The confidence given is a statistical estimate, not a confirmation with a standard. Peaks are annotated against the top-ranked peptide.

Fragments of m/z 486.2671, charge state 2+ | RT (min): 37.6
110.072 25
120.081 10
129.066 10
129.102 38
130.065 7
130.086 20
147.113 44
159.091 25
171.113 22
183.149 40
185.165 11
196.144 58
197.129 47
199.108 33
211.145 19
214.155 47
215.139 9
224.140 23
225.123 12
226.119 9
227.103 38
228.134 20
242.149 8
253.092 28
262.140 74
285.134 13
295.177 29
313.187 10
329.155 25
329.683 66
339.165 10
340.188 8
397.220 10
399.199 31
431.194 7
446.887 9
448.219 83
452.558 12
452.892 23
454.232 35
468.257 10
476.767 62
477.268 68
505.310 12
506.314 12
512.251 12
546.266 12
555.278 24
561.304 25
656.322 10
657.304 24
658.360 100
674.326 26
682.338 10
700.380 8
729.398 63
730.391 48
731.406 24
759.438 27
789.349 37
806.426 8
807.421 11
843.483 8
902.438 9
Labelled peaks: y1+ 147.113, y2+ 262.140, y3+ 448.219, y4+ 561.304, y5+ 658.360, y5++ 329.683, y6+ 729.398, b2+ 242.149, b3+ 313.187, y1-H2O+ 129.102, y1-NH3+ 130.086, y3-NH3+ 431.194, b2-H2O+ 224.140, b2-NH3+ 225.123, b3-H2O+ 295.177, b5-H2O+ 505.310, b7-H2O+ 806.426, a2+ 214.155, precursor-H2O++ 476.767, PI-CO internal 183.149, PI internal 211.145, PIWD internal 512.251, W immonium 159.091, precursor-H2O++ 13C 477.268, b5-H2O+ 13C 506.314
Rank 1: QLAPIWDK picked at isotope +1 (prob. 90%)
Mods: none
Cleavages seen: 6 of 7
Protein's organism: Homo sapiens
Neutral mass: 970.520 Da (M+1 peak)

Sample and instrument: In terms of species, the sample is from Homo sapiens. Proteolysis was carried out with trypsin. Fragment ions were generated by HCD.